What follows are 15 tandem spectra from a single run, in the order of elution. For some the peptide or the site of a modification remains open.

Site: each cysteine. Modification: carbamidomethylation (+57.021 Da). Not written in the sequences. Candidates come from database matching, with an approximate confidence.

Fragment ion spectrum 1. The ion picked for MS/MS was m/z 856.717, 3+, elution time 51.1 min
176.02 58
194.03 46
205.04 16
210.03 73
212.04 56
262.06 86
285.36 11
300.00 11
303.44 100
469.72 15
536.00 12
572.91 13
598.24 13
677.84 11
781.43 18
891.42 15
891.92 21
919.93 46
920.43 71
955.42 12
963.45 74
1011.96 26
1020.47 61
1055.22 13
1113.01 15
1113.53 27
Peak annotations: 963.45 y18^2, 1020.47 y19^2, 919.93 y17^2, 1011.96 y19-17^2, 891.92 y16^2 13C, 891.42 y16^2, 1113.01 y21^2
Sequences that fit:
  GGGGGGGQNSGGGNNSQRGDDFFIAQR picked at isotope +1 (prob. 60%)

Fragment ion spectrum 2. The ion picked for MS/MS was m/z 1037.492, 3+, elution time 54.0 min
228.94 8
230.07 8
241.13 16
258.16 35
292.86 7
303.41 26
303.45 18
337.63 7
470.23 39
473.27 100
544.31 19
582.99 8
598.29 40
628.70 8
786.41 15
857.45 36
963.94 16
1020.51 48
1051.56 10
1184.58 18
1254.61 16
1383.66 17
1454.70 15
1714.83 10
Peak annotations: 473.27 y5, 1020.51 y10, 598.29 b5, 470.23 b4, 857.45 y9, 258.16 b2, 544.31 y6, 1383.66 y13, 1254.61 y12, 241.13 b2-17, 963.94 b17^2, 1454.70 y14, 786.41 y8, 1051.56 b9
Sequences that fit:
  TRPDQPKDITDQEMAEAYYANQAPAASK picked at isotope +1 (prob. 90%)

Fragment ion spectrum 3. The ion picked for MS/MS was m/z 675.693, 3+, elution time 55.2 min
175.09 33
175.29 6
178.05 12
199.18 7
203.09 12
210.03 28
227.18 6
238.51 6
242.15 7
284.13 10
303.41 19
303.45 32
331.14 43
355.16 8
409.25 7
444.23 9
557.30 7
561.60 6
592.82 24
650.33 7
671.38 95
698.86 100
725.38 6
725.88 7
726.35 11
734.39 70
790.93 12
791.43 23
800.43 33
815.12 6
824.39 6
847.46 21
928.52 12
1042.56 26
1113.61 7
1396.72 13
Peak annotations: 698.86 y13^2, 671.38 y6, 734.39 y14^2, 331.14 b3, 800.43 y7, 175.09 a2, 1042.56 y9, 592.82 y11^2, 791.43 y15^2 13C, 847.46 y16^2, 1396.72 y13, 203.09 b2, 928.52 y8, 790.93 y15^2, 284.13 int APD, 444.23 b4, 355.16 int EPQ, 725.88 b14^2, 650.33 y12^2, 1113.61 y10, 557.30 b5, 199.18 int LL-28, 242.15 int QL, 227.18 int LL, 725.38 y14-18^2
Sequences that fit:
  AMQLLAPDAANKEPQSLAR picked at isotope +1 (prob. 99%)

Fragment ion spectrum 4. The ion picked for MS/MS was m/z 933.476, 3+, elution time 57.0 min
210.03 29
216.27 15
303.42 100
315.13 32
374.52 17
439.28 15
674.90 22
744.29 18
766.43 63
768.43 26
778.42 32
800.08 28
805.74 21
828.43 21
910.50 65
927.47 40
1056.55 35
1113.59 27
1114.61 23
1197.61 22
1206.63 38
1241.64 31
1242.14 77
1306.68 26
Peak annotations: 1242.14 y22^2 13C, 910.50 y16^2, 766.43 y6, 315.13 b3, 1241.64 y22^2, 1113.59 y19^2, 674.90 y11^2, 1197.61 y21-17^2
Sequences that fit:
  NAEANADYKGLDADRLVVDHIQVNR picked at isotope +2 (prob. 50%)
  NAEAN[+0.9840]ADYKGLDADRLVVDHIQVNR picked at isotope +1 (prob. 10%)

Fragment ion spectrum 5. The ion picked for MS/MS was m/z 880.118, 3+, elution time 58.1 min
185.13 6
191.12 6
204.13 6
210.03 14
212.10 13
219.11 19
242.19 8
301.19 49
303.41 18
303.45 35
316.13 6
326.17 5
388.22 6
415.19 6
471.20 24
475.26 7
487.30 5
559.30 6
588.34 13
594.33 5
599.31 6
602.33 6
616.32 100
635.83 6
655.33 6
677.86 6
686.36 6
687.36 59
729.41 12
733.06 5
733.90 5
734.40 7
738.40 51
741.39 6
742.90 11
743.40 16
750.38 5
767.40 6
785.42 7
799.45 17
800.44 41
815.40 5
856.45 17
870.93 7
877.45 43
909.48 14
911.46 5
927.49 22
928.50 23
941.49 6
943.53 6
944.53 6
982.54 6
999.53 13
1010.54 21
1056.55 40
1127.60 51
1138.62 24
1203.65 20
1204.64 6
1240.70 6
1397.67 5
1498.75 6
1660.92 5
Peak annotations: 616.32 y6, 687.36 y7, 1127.60 y12, 800.44 y8, 1056.55 y11, 928.50 y9, 927.49 b10, 856.45 b9, 909.48 b10-18, 999.53 y10, 785.42 b8, 559.30 y5, 767.40 b8-18, 1240.70 y13, 599.31 b6, 415.19 int TGQQ, 185.13 b2, 750.38 y15^2, 911.46 y9-17
Sequences that fit:
  AITGQQSVAAPN[+0.9840]MQIAGAQIAGGAQQR (prob. 60%)
  AITGQQSVAAPNMQIAGAQIAGGAQQR picked at isotope +1 (prob. 15%)
  AITGQQSVAAPNMQ[+0.9840]IAGAQIAGGAQQR (prob. 15%)

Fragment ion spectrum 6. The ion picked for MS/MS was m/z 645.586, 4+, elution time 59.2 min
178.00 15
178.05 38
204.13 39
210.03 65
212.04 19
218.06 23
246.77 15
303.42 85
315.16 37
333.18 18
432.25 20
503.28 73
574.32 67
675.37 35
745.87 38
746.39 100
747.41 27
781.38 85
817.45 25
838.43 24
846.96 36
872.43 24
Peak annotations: 746.39 y8, 781.38 b13^2, 503.28 y5, 574.32 y6, 204.13 y2, 745.87 b12^2, 315.16 y3-18, 675.37 y7, 817.45 y9, 872.43 b15-18^2, 432.25 y4, 333.18 y3
Sequences that fit:
  LKHFEKFNDTTEALSAATAAVEGK picked at isotope +1 (prob. 90%)

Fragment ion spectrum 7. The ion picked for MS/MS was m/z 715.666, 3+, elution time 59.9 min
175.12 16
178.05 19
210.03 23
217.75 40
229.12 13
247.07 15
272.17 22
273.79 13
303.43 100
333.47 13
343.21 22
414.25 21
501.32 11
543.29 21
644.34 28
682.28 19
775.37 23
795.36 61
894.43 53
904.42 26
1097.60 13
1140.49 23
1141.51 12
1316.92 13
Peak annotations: 795.36 b8, 894.43 b9, 644.34 y6, 904.42 y8, 1140.49 b11, 775.37 y7, 343.21 y3, 272.17 y2, 414.25 y4, 543.29 y5, 682.28 b7, 175.12 y1, 247.07 int MD
Sequences that fit:
  ATDHGAELVMDVEMTEAAPR picked at isotope +2 (prob. 99%)

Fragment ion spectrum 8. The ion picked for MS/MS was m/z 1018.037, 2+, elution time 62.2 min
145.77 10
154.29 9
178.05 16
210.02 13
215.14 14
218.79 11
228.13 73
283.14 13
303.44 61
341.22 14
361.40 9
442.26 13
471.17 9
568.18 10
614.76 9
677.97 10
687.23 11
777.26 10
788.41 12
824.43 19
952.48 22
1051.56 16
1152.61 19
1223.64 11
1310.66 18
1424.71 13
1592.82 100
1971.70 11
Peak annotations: 1592.82 y15, 228.13 b2, 952.48 y8, 1152.61 y10, 824.43 y7, 1310.66 y12, 1051.56 y9, 215.14 int IT, 341.22 b3, 1424.71 y13, 283.14 int PAN, 442.26 b4, 1223.64 y11
Sequences that fit:
  LNITPANSATVQSFSQSLR picked at isotope +1 (prob. 99%)

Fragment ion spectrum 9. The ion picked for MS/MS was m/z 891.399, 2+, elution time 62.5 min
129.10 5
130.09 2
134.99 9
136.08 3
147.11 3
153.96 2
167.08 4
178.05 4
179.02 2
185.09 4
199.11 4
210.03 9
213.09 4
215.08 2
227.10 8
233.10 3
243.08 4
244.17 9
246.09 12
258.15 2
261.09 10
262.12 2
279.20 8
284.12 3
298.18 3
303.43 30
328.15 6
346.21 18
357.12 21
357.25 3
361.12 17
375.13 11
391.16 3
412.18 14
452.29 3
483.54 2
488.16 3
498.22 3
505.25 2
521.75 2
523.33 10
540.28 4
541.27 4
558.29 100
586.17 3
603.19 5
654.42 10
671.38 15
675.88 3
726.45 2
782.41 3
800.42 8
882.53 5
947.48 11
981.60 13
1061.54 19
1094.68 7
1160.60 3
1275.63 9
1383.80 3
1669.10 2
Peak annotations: 558.29 y5, 357.12 b3-18, 1061.54 y9, 346.21 y3, 361.12 int NMD, 671.38 y6, 246.09 int MN, 375.13 b3, 947.48 y8, 261.09 b2, 1275.63 y11, 800.42 y7, 129.10 y1-18, 603.19 b5-18, 243.08 b2-18, 540.28 y5-18, 185.09 int PD-28, 213.09 int PD, 541.27 y5-17, 284.12 int PDA, 1160.60 y10, 782.41 y7-18, 147.11 y1, 233.10 a2, 391.16 int NFE, 488.16 b4-18, 258.15 y2-17, 262.12 int NF, 130.09 y1-17
Sequences that fit:
  EMNMDVNFEIPDAQK picked at isotope +1 (prob. 99%)

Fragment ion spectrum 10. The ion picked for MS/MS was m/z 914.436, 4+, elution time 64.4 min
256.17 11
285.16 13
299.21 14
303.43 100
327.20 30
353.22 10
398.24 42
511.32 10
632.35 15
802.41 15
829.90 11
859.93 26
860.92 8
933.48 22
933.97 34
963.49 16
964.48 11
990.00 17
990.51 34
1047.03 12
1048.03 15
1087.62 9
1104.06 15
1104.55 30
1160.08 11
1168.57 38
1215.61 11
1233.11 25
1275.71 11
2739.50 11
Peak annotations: 398.24 b5, 1168.57 y20^2, 990.51 y17^2 13C, 327.20 b4, 859.93 y15^2, 933.48 y16^2, 990.00 y17^2, 963.49 y8, 1104.06 y19^2, 632.35 y5, 802.41 y14^2, 299.21 a4, 1047.03 y18^2, 256.17 int AAL, 1160.08 y20-17^2, 511.32 b6
Sequences that fit:
  AAALAIMDDDNSQENNLFDNIRAADTTEPMTKR picked at isotope +3 (prob. 85%)

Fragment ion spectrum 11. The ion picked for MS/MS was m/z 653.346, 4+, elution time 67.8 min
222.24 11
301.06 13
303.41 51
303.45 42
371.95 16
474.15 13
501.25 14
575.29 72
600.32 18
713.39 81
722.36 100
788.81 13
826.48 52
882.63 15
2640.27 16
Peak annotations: 722.36 y6, 713.39 b6, 575.29 y5, 826.48 b7, 501.25 y4-17
Sequences that fit:
  NRESLIIQTFKELN[+0.9840]AQFGTQNR picked at isotope +2 (prob. 35%)
  NRESLIIQTFKELNAQFGTQNR picked at isotope +3 (prob. 15%)
  NRESLIIQTFKELNAQ[+0.9840]FGTQNR picked at isotope +2 (prob. 5%)
  NRESLIIQ[+0.9840]TFKELNAQFGTQNR picked at isotope +2 (prob. 5%)

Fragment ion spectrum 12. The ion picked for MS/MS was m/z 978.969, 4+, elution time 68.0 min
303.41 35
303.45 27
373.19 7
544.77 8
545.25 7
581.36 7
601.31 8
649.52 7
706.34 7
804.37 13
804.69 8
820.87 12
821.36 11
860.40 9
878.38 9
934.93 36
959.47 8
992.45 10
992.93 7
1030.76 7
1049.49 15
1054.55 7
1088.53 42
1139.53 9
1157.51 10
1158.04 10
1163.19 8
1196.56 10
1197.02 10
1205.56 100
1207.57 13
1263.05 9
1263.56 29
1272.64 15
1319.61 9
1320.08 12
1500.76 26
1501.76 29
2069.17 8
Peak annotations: 1205.56 y20^2, 1088.53 b10, 934.93 y15^2, 1501.76 b14 13C, 1500.76 b14, 1272.64 b12, 1207.57 y31^3, 820.87 y13^2, 992.45 y16^2, 1197.02 y20-17^2, 1263.05 y21^2, 860.40 b8, 1319.61 y22^2, 878.38 y14^2, 959.47 b9, 544.77 b10^2, 601.31 b11^2, 545.25 y4-17, 706.34 y11^2
Sequences that fit:
  STTDREGIVELALDPSELDLDNDAMAQRYEQQMR picked at isotope +3 (prob. 90%)

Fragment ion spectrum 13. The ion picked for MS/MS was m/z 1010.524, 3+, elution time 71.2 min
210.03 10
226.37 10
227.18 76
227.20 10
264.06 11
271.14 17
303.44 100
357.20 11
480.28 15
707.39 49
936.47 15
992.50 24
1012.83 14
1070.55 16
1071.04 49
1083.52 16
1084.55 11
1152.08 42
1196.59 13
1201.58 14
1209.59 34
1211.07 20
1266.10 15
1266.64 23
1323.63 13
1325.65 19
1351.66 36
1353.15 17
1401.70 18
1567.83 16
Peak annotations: 227.18 b2, 707.39 y6, 1152.08 y20^2, 1351.66 y24^2, 1209.59 y21^2, 992.50 y17^2, 1325.65 y11, 271.14 int VGN, 1070.55 y19^2, 1083.52 y9, 936.47 y8, 1266.10 y22^2, 480.28 b5-17, 1196.59 y10, 357.20 int PMK
Sequences that fit:
  LIVGNLDYGVSNTDIKELFNDFGPMKK picked at isotope +2 (prob. 90%)

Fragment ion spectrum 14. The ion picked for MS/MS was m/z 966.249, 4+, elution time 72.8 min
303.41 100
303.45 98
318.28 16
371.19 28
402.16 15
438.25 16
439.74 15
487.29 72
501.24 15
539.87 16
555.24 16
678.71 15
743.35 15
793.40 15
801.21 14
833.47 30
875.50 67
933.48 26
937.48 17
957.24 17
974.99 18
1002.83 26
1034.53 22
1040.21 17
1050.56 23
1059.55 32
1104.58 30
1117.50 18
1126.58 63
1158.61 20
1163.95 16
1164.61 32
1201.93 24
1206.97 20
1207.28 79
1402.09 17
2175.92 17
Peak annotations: 487.29 y4, 875.50 y7, 1104.58 y9, 371.19 b3, 974.99 y16^2, 937.48 y32^4, 1040.21 y26^3
Sequences that fit:
  IQELNSGIGELRQLLSCAVCCQLLNDPYKPKDK picked at isotope +2 (prob. 45%)
  IQELN[+0.9840]SGIGELRQLLSCAVCCQLLNDPYKPKDK picked at isotope +1 (prob. 15%)

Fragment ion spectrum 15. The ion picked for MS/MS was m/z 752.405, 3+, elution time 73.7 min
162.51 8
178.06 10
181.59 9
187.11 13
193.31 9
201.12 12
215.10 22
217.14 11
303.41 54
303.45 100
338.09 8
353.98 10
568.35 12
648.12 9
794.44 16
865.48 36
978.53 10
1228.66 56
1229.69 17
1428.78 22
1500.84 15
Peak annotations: 1228.66 y11, 865.48 y8, 1428.78 y13, 215.10 b2, 794.44 y7, 187.11 a2
Sequences that fit:
  VDIGAADLASISYLAFEAATKK picked at isotope +1 (prob. 60%)

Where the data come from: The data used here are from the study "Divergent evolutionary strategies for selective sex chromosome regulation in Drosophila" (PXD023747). The sample material stems from Drosophila virilis. The study asks how the dosage compensation complex selects X-chromosome binding sites in Drosophila virilis compared with D. melanogaster. FLAG-tagged virilis MSL2 was affinity-purified and its interacting proteins identified by label-free mass spectrometry against FLAG-only control pull-downs, with 4 biological replicates each. Conditions of this sample: treatment: FLAG pull-down of MSL2vir-FLAG; extract: anti-FLAG affinity purification, on-bead tryptic digest. Proteins were subjected to digestion with trypsin. The peptide ions were fragmented by HCD; the mass spectrometer was Q Exactive HF.